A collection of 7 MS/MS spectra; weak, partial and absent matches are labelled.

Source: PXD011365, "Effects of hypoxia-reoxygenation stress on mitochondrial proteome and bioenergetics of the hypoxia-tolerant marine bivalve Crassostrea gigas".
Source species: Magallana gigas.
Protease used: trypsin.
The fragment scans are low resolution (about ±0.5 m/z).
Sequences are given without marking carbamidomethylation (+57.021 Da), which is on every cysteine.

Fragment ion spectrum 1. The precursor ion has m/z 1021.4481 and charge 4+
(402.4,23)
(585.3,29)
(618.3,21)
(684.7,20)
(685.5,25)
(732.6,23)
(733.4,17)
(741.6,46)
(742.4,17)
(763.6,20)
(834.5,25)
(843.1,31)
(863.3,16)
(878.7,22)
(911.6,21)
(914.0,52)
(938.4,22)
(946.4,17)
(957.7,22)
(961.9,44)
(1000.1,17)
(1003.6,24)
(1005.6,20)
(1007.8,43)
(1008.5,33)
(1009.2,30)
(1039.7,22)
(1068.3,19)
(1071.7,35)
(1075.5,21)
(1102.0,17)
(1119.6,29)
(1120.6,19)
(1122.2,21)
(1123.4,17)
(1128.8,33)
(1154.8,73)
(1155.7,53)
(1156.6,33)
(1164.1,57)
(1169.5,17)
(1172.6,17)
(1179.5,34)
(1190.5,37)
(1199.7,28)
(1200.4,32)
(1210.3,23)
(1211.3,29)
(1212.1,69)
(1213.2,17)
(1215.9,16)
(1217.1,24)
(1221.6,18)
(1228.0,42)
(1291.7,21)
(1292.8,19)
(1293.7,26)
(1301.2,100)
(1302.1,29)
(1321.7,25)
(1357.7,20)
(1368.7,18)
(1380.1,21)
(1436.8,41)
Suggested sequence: KVEVEPEEVDDVDNSAASDLTDNEPSQTSMTDSEPSSK at M+1
Chance of being right: 80%
Alternative assignments: anything else [20%]
Neutral mass: 4081.763 Da (M+1 peak)
Annotation: 1301.2 (b24++), 1164.1 (y22++), 914.0 (b17++), 741.6 (y14++), 1071.7 (b20++), 1179.5 (b22++), 1128.8 (y21++), 843.1 (b15++), 1119.6 (y21-H2O++), 585.3 (b5+), 1199.7 (y23++), 1039.7 (b9+), 878.7 (b16++), 957.7 (b18++), 1122.2 (b21++), 1357.7 (y26++), 1068.3 (y10+), 1368.7 (b12+), 1169.5 (y11+)

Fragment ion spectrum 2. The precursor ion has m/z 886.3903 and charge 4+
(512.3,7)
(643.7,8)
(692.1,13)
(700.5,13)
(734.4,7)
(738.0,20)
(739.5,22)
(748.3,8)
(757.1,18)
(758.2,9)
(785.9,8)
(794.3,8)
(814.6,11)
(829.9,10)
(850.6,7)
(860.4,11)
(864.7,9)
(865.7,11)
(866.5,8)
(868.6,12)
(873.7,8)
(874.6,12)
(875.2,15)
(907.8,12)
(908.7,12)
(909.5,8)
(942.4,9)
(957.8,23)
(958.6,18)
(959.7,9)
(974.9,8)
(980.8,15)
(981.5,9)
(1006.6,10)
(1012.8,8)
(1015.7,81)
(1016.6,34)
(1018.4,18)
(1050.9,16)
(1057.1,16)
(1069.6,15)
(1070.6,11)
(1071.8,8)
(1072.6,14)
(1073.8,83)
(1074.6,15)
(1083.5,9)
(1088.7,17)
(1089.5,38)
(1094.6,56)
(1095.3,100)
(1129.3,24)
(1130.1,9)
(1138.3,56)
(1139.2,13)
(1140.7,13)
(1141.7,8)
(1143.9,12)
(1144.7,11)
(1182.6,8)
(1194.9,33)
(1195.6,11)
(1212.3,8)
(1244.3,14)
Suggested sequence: LFNDIDTHNTNNIDTGELCEYFSN[Deamidated]HLGEMK
Chance of being right: 60%
Alternative assignments: LFNDIDTHNTN[Deamidated]NIDTGELCEYFSNHLGEMK [10%]; LFNDIDTHNTNN[Deamidated]IDTGELCEYFSNHLGEMK [5%]; LFNDIDTHN[Deamidated]TNNIDTGELCEYFSNHLGEMK [5%]; anything else [20%]
The site of the modification is ambiguous.
Neutral mass: 3541.532 Da
Annotation for the leading candidate: 1015.7 (y17++), 1094.6 (b19++), 1089.5 (b28+++), 757.1 (b13++), 1057.1 (y27+++), 1072.6 (y18++), 907.8 (y15++), 643.7 (b11++)

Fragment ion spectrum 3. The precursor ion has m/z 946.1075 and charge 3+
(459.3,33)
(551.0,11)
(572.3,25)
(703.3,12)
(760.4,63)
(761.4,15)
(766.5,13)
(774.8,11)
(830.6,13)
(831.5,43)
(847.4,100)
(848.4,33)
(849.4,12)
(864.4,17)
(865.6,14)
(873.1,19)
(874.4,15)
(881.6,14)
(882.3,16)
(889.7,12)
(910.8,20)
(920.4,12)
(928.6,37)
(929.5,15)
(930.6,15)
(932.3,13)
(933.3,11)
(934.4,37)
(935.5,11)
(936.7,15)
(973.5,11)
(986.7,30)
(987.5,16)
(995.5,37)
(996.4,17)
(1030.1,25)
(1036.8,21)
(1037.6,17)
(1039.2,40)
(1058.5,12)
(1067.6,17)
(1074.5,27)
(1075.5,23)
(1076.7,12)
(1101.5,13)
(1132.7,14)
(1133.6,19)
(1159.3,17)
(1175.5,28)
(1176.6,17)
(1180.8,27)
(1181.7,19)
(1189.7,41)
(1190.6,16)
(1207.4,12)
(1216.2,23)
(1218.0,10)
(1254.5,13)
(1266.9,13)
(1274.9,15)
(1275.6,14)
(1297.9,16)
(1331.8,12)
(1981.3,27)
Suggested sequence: ITNDAREDEMEENLTQ[Deamidated]VSGMLGNLR
Chance of being right: 35%
Alternative assignments: ITNDAR[Deamidated]EDEMEENLTQVSGMLGNLR [20%]; ITN[Deamidated]DAREDEMEENLTQVSGMLGNLR [20%]; ITNDAREDEMEEN[Deamidated]LTQVSGMLGNLR [5%]; anything else [20%]
The site of the modification is ambiguous.
Neutral mass: 2835.301 Da
Annotation for the leading candidate: 847.4 (y8+), 760.4 (y7+), 831.5 (y15++), 1189.7 (b21++), 1039.2 (b18++), 995.5 (b17++), 459.3 (y4+), 848.4 (y8+ isotope), 1175.5 (b10+), 1074.5 (y19-H2O++), 572.3 (y5+), 1030.1 (b18-H2O++), 1075.5 (y10+), 1176.6 (y11+), 1067.6 (b19++), 1274.9 (b23++), 761.4 (y7+ isotope), 881.6 (b15++), 1254.5 (y22++), 1058.5 (y10-NH3+ or b19-H2O++), 703.3 (y6+), 1331.8 (b24++), 1076.7 (y10+ isotope), 774.8 (y20+++ or b13++), 1218.0 (b22++)

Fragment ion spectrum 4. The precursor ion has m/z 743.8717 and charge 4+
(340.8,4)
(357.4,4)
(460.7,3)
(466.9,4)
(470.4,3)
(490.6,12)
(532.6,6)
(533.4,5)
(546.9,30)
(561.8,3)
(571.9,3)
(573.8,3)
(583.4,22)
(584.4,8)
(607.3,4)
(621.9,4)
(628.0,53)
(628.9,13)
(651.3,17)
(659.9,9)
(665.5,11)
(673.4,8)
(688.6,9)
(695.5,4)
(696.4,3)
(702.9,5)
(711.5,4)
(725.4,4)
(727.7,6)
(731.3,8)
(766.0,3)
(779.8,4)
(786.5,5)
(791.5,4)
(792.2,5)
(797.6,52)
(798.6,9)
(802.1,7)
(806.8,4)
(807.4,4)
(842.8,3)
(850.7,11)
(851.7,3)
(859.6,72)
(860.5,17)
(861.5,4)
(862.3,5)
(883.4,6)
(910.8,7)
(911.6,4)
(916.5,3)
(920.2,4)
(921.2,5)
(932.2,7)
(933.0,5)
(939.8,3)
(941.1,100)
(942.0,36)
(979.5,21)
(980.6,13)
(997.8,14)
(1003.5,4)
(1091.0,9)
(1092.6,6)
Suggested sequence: KDPEIPLGELYN[Deamidated]NIYIHPDPDYTVR
Chance of being right: 50%
Alternative assignments: KDPEIPLGELYNN[Deamidated]IYIHPDPDYTVR [35%]; anything else [15%]
The site of the modification is ambiguous.
Neutral mass: 2971.458 Da
Annotation for the leading candidate: 941.1 (y15++), 859.6 (y14++), 628.0 (y15+++), 797.6 (y20+++), 546.9 (b10++), 583.4 (b5+), 979.5 (b9+), 997.8 (y16++ or b17-NH3++), 980.6 (b9+ isotope), 490.6 (b9++), 850.7 (b8+ or y14-H2O++), 1091.0 (y18++), 688.6 (y11++), 584.4 (b5+ isotope), 802.1 (y13++), 1092.6 (b10+), 470.4 (b4+)

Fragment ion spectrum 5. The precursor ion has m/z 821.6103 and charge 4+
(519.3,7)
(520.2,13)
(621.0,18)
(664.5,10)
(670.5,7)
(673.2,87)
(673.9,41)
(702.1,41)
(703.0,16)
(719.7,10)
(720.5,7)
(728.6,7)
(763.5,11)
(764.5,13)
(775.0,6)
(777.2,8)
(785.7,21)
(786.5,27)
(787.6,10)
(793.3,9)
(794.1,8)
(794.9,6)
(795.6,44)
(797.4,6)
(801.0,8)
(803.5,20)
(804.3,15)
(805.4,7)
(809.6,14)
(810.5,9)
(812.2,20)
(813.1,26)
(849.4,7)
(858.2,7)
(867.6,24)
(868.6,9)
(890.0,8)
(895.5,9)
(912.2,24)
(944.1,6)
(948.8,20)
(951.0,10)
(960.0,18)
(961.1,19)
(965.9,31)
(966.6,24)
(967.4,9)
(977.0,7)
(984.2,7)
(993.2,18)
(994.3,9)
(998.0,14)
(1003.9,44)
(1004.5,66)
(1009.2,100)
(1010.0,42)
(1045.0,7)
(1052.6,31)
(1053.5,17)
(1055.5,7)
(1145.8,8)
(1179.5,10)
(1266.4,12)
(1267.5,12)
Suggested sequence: CINPDDDYWSPWYDQSPPNGGKEEEKR at M+1
Chance of being right: 85%
Alternative assignments: anything else [15%]
Cleavages seen: 9 of 26 | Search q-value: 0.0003 | Protein's organism: Magallana gigas | Neutral mass: 3282.412 Da (M+1 peak)
Annotation: 1009.2 (y17++), 673.2 (y17+++), 1003.9 (y25+++), 702.1 (y18+++), 1052.6 (y18++), 965.9 (y24+++), 867.6 (y15++), 812.2 (b7-H2O+), 993.2 (b8+), 621.0 (y11++), 1266.4 (b10+), 1267.5 (b10+ isotope), 1179.5 (b9+), 664.5 (y12++), 994.3 (b8+ isotope), 1145.8 (y19++), 728.6 (y13++)

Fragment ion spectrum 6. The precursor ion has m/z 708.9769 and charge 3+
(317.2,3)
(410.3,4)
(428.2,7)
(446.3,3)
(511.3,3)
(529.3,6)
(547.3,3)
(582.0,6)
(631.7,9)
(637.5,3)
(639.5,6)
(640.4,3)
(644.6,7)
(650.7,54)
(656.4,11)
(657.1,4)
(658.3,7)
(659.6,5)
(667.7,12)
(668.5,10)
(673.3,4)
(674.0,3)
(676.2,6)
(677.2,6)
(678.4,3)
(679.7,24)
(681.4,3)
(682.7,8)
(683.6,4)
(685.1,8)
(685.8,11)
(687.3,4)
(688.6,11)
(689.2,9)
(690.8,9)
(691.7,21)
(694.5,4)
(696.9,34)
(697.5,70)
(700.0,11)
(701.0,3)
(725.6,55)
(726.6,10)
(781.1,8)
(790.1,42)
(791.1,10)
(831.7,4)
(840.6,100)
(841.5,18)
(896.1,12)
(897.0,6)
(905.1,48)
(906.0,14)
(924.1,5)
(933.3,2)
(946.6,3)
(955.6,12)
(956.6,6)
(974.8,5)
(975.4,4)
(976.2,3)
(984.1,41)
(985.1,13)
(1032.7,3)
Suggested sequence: ASGTETEN[Deamidated]GDATAGENKTENK
Chance of being right: 98%
Cleavages seen: 10 of 20 | Protein's organism: Magallana gigas | Neutral mass: 2123.909 Da
Annotation: 840.6 (y16++), 725.6 (y14++), 905.1 (y17++), 790.1 (y15++), 984.1 (y19++), 696.9 (b15++), 896.1 (y17-H2O++), 955.6 (y18++), 667.7 (y13++), 656.4 (y19+++), 428.2 (b5-H2O+), 658.3 (b7-H2O+), 529.3 (b6-H2O+), 676.2 (b7+), 639.5 (y12++), 582.0 (y11++), 446.3 (b5+), 317.2 (b4+), 547.3 (b6+)

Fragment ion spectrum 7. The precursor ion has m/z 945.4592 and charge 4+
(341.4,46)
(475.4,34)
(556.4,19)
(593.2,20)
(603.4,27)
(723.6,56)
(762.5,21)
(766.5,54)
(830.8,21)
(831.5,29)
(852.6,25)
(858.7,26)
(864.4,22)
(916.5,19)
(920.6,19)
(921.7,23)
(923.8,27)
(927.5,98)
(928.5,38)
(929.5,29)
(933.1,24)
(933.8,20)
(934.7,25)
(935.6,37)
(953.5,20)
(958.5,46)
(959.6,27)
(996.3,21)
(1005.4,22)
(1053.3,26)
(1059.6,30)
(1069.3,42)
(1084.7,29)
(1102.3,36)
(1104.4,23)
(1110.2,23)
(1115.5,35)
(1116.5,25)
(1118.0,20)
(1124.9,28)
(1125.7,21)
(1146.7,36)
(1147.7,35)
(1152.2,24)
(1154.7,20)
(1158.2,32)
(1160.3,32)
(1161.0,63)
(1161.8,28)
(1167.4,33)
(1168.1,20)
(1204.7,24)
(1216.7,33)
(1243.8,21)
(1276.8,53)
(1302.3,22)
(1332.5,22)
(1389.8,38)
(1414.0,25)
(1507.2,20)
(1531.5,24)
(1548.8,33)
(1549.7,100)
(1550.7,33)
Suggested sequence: TAQSSVIDRPPPPVPGTDEFDISQQYWYQSVNR at M+1
Chance of being right: 30%
Alternative assignments: anything else [70%]
Neutral mass: 3777.808 Da (M+1 peak)
Annotation: 1161.0 (b22++), 723.6 (b14++), 766.5 (y6+), 958.5 (b9+), 1069.3 (y27+++), 1102.3 (y28+++), 1115.5 (y8+), 475.4 (y4+), 1216.7 (y20++), 1167.4 (y19++), 603.4 (y5+), 959.6 (b9+ isotope), 1414.0 (b26++), 1116.5 (y8+ isotope), 1104.4 (b21++), 1332.5 (b25++), 1507.2 (b27++), 556.4 (b6-H2O+)